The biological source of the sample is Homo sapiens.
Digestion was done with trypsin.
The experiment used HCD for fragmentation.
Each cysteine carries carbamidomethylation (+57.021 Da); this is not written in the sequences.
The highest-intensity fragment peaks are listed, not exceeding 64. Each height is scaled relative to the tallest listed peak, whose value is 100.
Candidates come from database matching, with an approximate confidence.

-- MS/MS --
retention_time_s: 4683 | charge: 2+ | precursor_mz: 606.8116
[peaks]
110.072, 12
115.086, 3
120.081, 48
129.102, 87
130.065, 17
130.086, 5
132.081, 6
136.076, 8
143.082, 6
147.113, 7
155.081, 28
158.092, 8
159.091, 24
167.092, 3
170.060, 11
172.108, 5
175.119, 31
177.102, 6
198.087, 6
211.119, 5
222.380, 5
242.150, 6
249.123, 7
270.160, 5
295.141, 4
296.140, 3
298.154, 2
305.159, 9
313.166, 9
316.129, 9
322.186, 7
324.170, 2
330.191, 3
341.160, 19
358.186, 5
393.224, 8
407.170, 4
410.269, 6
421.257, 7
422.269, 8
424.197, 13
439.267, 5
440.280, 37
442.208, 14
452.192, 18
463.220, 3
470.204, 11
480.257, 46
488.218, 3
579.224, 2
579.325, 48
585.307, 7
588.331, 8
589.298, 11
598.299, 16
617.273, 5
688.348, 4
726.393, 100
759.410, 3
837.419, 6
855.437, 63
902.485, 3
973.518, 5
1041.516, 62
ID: (+43.01)-KWEFVSAFR (0.99)
PTMs: carbamylation on the N-terminus
Formula: C58H81N15O14
Error: -0.1 ppm
Bond coverage: 8 of 8
From protein: Aldehyde oxidase (AOX1, Q06278)
Residues: 421-429
Taxon: Homo sapiens
Precursor neutral mass: 1211.609 Da
What each peak is: 120.081 is immonium F | 158.092 is y1-NH3 | 159.091 is immonium W | 172.108 is b1 | 175.119 is y1 | 305.159 is y2-NH3 | 316.129 is internal WE | 322.186 is y2 | 330.191 is a2 | 341.160 is b2-NH3 | 358.186 is b2 | 393.224 is y3 | 463.220 is internal EFVS | 470.204 is b3-NH3 | 480.257 is y4 | 579.325 is y5 | 598.299 is precursor-NH3²⁺ | 617.273 is b4-NH3 | 726.393 is y6 | 837.419 is y7-H2O | 855.437 is y7 | 1041.516 is y8